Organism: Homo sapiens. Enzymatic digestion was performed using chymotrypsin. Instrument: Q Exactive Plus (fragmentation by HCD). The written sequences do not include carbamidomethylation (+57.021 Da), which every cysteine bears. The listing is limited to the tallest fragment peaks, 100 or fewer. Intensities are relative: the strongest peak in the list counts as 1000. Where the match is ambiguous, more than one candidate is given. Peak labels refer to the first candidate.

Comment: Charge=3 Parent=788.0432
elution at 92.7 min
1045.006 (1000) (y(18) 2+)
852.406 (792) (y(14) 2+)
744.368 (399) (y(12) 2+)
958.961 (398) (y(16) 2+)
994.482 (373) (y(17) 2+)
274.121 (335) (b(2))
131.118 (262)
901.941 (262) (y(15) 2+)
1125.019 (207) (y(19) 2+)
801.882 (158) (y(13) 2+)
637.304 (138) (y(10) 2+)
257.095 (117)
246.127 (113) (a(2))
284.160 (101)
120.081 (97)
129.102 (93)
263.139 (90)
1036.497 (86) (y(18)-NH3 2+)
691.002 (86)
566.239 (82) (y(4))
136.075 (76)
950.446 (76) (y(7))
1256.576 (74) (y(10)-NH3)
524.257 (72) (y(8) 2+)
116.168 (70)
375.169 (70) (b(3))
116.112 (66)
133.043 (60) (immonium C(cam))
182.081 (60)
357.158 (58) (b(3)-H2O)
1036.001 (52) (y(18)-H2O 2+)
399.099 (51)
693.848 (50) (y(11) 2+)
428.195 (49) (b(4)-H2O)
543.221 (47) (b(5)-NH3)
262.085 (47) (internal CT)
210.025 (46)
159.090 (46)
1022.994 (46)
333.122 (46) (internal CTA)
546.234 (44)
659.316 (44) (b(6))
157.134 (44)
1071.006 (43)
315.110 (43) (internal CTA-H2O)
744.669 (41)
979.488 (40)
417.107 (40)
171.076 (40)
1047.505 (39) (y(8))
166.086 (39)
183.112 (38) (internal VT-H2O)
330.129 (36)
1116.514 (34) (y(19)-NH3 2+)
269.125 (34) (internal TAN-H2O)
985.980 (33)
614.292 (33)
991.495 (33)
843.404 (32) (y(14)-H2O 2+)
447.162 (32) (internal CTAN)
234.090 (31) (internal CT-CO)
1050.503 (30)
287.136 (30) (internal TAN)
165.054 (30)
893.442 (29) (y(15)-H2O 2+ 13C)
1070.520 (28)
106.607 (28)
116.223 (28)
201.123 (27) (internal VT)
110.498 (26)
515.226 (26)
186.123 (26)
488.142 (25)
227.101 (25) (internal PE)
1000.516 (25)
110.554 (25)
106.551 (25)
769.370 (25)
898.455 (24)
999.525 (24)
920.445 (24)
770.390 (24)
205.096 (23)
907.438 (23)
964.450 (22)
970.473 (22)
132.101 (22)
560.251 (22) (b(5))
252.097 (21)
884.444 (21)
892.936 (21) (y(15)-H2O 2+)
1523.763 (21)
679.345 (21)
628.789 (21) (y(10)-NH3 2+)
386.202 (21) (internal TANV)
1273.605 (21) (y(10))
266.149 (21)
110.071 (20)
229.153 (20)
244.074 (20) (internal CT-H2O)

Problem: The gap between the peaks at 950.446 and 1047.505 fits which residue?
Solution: A gap of 97.059 fits proline (P), residue mass 97.053.

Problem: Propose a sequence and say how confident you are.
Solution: ICTANVTDTIPEPLRDRMEM 99%

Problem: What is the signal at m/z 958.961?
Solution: For m/z 958.961, the assignment is y(16) 2+: the last 16 residues (NVTDTIPEPLRDRMEM), charge 2+.

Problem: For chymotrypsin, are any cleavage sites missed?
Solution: Missed cleavage count: 1; located after L14.

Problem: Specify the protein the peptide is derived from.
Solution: Lon protease homolog, mitochondrial (LONP1, P36776), residues 636 to 655.

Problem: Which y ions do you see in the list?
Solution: y4, y7, y8, y10, y11, y12, y13, y14, y15, y16, y17, y18 and y19.